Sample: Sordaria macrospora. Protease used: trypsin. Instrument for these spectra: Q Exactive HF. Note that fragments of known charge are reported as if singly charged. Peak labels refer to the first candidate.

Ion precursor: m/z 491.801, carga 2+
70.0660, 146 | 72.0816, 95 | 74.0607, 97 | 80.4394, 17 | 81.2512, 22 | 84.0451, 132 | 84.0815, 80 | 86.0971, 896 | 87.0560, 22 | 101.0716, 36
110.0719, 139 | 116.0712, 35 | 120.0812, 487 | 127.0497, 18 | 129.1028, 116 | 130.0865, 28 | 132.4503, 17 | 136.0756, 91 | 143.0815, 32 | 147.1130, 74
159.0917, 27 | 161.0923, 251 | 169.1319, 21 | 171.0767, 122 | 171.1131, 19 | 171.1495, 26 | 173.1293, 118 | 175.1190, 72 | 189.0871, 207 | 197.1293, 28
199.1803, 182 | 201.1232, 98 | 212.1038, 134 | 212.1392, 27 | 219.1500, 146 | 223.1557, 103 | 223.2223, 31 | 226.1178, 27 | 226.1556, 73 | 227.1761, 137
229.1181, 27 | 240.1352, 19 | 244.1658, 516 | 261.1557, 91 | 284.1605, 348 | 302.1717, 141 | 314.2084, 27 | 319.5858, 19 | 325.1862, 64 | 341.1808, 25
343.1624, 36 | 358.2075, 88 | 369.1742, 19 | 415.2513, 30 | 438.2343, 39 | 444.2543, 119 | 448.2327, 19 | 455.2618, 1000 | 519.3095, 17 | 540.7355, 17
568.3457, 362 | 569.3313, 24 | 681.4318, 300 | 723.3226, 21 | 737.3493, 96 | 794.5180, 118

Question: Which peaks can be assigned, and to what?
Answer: y1 +K (147.1130), y2 +P (244.1658), y3 +N (358.2075), y4 +P (455.2618), y5 +I (568.3457), y6 +L (681.4318), y7 +L (794.5180), b2 +TS (189.0871), b3 +L (302.1717), b4 +L (415.2513), y1-H2O (129.1028), y1-NH3 (130.0865), y2-H2O (226.1556), y3-NH3 (341.1808), y4-NH3 (438.2343), b2-H2O (171.0767), b3-H2O (284.1605), a1 (74.0607), a2 (161.0923), internal SL-CO (173.1293), internal LL-CO (199.1803), internal SL (201.1232), internal PN (212.1038), internal LL (227.1761), internal SLL (314.2084), internal IPN (325.1862), imm. P (70.0660), imm. K-NH3 (84.0815), imm. L/I (86.0971), imm. N (87.0560)

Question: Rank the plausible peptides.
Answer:
#1 TSLLIPNPK, probability 99%

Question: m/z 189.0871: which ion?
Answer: The ion b2 gives the peak at m/z 189.0871; it corresponds to the first 2 residues (TS), charge 1+.